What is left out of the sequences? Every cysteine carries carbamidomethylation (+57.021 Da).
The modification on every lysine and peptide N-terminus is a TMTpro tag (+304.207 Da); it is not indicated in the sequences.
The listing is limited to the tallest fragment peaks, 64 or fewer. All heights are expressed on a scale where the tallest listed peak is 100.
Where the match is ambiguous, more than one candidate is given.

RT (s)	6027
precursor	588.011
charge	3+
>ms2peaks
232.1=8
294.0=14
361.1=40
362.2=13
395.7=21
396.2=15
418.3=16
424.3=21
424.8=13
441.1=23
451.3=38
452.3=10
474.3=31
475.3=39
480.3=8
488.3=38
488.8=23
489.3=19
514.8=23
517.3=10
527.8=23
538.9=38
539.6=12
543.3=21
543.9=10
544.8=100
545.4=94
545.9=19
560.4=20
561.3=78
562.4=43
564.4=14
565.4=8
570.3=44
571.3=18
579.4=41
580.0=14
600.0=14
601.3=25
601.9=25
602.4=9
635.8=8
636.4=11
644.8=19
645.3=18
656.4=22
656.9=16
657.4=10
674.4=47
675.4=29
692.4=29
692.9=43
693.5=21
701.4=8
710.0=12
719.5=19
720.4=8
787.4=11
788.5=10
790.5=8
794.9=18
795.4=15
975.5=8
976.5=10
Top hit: LTAEAGQLLSIWR
ID confidence: secure, 99%
Lower-ranked matches: none found
Molecular formula: C74[13C]7H133N19[15N]2O22 | Bond coverage: 9 of 12 | Precursor neutral mass: 1761.011 Da | Stretches of unproven order: T2-E4, W12-R13
What each peak is:
361.1  y2+
362.2  y2+ 13C
418.3  b1+
424.3  b6++
474.3  y3+
488.3  b7++
543.3  y4-H2O+
544.8  b8++
561.3  y4+
601.3  b9++
635.8  b10-H2O++
644.8  b10++
656.4  y5-H2O+
674.4  y5+
719.5  b4+
720.4  b4+ 13C
787.4  y6+
790.5  b5+
975.5  b7+

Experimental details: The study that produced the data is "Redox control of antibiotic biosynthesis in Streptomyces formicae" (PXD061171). Species: Streptomyces formicae. Conditions of this sample: material: whole-cell biomass; medium: SFM agar; time: 5 days growth. The protease used was trypsin. Spectra from Orbitrap Eclipse, fragmentation method CID. The fragment scans are low resolution (about ±0.5 m/z).